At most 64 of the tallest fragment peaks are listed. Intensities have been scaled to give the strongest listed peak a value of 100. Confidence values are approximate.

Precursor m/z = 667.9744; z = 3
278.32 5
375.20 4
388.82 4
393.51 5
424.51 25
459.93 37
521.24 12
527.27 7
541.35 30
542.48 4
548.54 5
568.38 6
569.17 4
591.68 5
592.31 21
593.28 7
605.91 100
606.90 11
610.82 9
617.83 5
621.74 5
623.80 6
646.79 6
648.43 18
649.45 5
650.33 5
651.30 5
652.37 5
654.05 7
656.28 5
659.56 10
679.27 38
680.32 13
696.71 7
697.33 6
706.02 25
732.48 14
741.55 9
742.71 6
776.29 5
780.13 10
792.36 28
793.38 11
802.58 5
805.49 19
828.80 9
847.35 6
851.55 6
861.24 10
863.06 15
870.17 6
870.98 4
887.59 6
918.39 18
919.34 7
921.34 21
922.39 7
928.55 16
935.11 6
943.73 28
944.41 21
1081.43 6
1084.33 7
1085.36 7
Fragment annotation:
  521.24 y4
  592.31 y5
  679.27 y6
  792.36 y7
  921.34 y8
  943.73 y16^2+
  776.29 b6
  847.35 b7
  424.51 b7^2+
  918.39 b8
  459.93 b8^2+
  1081.43 b9
  541.35 b9^2+
  605.91 b10^2+
  706.02 b12^2+
  741.55 b13^2+
  805.49 b14^2+
  863.06 b15^2+
  928.55 b16^2+
  375.20 y3-H2O
  732.48 b13-H2O^2+
  593.28 y5 iso1
  680.32 y6 iso1
  793.38 y7 iso1
  922.39 y8 iso1
Assignment: DRHFGYAAYEISAQDMK 99%
Calculated monoisotopic mass: 2000.9051 Da
Backbone bonds with an ion: 12 of 16
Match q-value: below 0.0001
Measured neutral mass: 2000.901 Da

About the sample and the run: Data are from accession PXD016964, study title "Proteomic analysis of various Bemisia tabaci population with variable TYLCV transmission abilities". Taxon: Bemisia tabaci. The proteins were cleaved with trypsin. The instrument in this experiment was LTQ Orbitrap Velos. Fragment masses are of low resolution, good to about 0.5 m/z.